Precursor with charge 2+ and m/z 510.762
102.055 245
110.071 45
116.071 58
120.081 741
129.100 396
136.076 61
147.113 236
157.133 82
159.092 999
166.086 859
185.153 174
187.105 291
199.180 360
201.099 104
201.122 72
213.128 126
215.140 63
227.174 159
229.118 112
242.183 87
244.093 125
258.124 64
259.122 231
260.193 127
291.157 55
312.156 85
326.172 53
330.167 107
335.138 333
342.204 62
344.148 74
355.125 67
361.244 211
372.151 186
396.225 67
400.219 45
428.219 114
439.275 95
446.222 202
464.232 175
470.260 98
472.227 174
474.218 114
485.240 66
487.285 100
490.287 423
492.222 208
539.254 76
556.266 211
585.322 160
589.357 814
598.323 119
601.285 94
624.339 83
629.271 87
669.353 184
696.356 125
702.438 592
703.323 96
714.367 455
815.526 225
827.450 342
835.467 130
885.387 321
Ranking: {"IIDQQAWF": 0.85}
Formula: C49H69N11O13; Intensity explained: 29%; Termini: one end was not made by the enzyme; Stretches of unproven order: none
Peak labels: 120.081 (imm(F)), 159.092 (imm(W)), 166.086 (y1), 199.180 (a2), 227.174 (b2), 342.204 (b3), 372.151 (DQQ internal), 470.260 (b4), 598.323 (b5), 669.353 (b6)

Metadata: enzyme=trypsin.